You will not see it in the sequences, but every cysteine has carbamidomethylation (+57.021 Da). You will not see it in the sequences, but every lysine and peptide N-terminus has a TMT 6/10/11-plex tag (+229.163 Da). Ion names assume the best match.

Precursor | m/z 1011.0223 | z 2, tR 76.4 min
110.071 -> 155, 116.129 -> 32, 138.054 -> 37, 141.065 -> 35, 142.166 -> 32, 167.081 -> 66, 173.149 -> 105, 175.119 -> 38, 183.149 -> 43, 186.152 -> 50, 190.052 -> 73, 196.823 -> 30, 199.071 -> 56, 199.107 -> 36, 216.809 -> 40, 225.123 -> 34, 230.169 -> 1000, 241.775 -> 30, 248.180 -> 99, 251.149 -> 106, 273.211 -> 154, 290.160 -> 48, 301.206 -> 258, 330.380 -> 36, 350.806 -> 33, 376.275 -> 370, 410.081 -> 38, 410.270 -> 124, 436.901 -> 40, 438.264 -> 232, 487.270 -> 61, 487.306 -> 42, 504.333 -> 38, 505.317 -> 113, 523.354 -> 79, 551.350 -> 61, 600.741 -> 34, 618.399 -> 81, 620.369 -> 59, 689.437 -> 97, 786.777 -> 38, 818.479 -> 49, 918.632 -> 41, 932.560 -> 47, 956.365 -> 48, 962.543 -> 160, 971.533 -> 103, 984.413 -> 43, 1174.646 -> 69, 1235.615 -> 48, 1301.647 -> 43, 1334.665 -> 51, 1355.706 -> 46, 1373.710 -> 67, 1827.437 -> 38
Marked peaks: 376.275 [y1], 505.317 [y2], 618.399 [y3], 689.437 [y4], 818.479 [y5], 1174.646 [y8], 301.206 [b1], 438.264 [b2], 551.350 [b3], 487.306 [y2-H2O], 620.369 [b4-H3PO4], 273.211 [a1], 410.270 [a2], 523.354 [a3], 110.071 [imm. H], 230.169 [cleaved tag]
Ranking:
  AHLS[+79.9663]ENELEALEK, probability 0.99
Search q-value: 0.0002 | Source protein: RNA-binding protein 10 (RBM10, P98175) | Order not shown by the fragments: S4-E5, N6-L8

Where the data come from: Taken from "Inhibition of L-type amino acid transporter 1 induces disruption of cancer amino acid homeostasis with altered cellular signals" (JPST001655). The sample material stems from Homo sapiens. Phosphoproteomics of three human biliary tract cancer cell lines treated briefly with the LAT1 inhibitor JPH203 versus untreated controls. Cells were treated for 15 or 30 minutes to find immediate phosphorylation signaling changes. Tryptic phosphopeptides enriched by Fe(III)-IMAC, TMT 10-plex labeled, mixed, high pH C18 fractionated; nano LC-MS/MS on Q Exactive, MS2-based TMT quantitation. The protease here was trypsin. MS instrument: Q Exactive.